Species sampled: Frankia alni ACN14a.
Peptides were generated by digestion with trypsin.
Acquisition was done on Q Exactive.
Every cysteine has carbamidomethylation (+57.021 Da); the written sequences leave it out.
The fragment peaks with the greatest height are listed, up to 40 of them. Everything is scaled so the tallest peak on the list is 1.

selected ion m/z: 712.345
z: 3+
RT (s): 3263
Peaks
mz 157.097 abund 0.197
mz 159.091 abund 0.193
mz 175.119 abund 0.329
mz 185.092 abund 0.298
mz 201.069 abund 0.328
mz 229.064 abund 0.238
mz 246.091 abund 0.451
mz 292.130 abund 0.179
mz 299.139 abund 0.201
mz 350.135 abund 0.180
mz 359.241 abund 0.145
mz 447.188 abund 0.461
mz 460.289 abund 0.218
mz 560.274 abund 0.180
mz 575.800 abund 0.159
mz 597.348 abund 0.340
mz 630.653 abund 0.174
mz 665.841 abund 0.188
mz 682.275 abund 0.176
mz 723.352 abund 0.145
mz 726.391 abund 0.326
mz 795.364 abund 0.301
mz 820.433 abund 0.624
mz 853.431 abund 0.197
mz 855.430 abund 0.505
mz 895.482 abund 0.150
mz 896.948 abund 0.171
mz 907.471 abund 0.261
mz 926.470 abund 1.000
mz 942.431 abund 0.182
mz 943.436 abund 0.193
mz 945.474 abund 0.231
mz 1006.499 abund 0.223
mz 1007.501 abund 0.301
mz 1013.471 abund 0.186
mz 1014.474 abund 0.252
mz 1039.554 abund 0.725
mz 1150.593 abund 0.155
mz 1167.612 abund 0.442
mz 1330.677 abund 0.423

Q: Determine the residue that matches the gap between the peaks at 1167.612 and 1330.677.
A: The observed gap, 163.065, agrees with the residue mass of tyrosine (Y), 163.063.

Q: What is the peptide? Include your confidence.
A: MNPSFDLYQLAEEHTALR [very strong, 99%]

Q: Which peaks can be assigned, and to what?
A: 157.097 internal PS-CO, 175.119 y1+, 185.092 internal PS, 229.064 b2-NH3+, 246.091 b2+, 292.130 internal YQ, 350.135 internal SFD, 359.241 y3+, 447.188 internal PSFD, 460.289 y4+, 560.274 internal PSFDL, 575.800 y10-NH3++, 597.348 y5+, 630.653 y16+++, 665.841 y11++, 726.391 y6+, 853.431 y14++, 855.430 y7+, 896.948 y15++, 926.470 y8+, 945.474 y16++, 1039.554 y9+, 1150.593 y10-NH3+, 1167.612 y10+, 1330.677 y11+